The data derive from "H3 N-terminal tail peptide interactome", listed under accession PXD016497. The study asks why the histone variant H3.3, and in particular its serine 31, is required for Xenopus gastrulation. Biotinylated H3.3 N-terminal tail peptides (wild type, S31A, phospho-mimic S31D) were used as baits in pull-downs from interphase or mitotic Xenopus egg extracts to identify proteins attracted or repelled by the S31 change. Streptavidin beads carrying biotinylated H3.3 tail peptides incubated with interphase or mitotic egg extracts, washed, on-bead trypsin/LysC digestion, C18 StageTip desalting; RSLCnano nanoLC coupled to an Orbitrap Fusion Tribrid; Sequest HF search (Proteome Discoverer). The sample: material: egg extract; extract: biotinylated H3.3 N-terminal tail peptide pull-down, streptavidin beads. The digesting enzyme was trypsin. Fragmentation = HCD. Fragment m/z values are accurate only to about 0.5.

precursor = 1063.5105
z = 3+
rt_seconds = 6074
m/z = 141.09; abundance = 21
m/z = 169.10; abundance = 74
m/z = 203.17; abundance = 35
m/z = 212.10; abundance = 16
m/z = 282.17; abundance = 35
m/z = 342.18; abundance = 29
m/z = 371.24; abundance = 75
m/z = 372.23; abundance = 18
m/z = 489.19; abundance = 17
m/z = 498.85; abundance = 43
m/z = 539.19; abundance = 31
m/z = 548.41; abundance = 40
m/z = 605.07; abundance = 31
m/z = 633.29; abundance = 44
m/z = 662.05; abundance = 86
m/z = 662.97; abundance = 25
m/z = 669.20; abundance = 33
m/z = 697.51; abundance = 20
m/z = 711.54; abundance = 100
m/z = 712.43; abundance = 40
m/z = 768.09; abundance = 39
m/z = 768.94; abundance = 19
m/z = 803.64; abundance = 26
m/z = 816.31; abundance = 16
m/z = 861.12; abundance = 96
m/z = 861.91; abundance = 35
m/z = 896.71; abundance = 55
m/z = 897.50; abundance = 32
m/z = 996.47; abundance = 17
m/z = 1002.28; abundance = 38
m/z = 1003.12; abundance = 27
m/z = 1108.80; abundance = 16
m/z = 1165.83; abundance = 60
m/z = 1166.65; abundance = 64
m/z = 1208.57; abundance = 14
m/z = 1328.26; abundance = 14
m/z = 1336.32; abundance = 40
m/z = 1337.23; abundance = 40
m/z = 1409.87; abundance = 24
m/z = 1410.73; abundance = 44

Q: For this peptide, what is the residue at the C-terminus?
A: Residue: alanine (A).

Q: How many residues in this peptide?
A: Length: 29 residues.

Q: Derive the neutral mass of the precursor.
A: The neutral mass is 3187.510 Da, from (m/z − 1.00728) × 3.

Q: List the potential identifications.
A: REEAFPHEVINVLADAPNPDDPEDFPALA
Confidence: 99%

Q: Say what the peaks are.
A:
203.17: y2
371.24: y4
996.47: b8
498.85: b8++
548.41: b9++
1208.57: b10
605.07: b10++
662.05: b11++
711.54: b12++
768.09: b13++
803.64: b14++
861.12: b15++
896.71: b16++
1002.28: b18++
1165.83: b21++
1336.32: b24++
1409.87: b25++
633.29: y6 or b5
372.23: y4 isotope

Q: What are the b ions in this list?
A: b8, b9, b10, b11, b12, b13, b14, b15, b16, b18, b21, b24 and b25.